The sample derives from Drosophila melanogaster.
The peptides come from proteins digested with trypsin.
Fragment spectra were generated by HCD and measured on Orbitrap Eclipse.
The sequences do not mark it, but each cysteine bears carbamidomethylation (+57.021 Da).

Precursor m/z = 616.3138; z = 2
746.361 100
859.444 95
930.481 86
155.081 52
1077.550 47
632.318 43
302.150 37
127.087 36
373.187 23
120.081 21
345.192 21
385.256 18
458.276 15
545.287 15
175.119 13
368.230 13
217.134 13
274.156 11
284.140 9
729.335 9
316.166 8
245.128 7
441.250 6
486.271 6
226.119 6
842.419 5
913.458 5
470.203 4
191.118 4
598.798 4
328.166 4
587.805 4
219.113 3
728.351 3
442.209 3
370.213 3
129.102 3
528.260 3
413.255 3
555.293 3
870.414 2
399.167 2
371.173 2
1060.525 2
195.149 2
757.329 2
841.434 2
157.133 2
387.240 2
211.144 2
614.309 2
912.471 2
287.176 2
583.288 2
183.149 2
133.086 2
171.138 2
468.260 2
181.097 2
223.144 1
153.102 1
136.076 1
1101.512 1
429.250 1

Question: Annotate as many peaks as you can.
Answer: 175.119: y_1 +R | 385.256: y_3 +PL | 545.287: y_4 +C | 632.318: y_5 +S | 746.361: y_6 +N | 859.444: y_7 +L | 930.481: y_8 +A | 1077.550: y_9 +F | 587.805: y_10^2 +P | 155.081: b_2 +GP | 302.150: b_3 +F | 373.187: b_4 +A | 486.271: b_5 +L | 368.230: y_3-NH3 | 528.260: y_4-NH3 | 614.309: y_5-H2O | 728.351: y_6-H2O | 729.335: y_6-NH3 | 841.434: y_7-H2O | 842.419: y_7-NH3 | 912.471: y_8-H2O | 913.458: y_8-NH3 | 1060.525: y_9-NH3 | 284.140: b_3-H2O | 468.260: b_5-H2O | 583.288: b_6-NH3 | 127.087: a_2 | 274.156: a_3 | 345.192: a_4 | 458.276: a_5 | 183.149: internal-PL-CO | 191.118: internal-FA-CO | 211.144: internal-PL | 217.134: internal-PF-CO | 219.113: internal-FA | 245.128: internal-PF | 316.166: internal-PFA | 371.173: internal-CPL | 429.250: internal-PFAL | 120.081: imm F

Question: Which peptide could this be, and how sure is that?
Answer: GPFALNSCPLR (prob. 99%)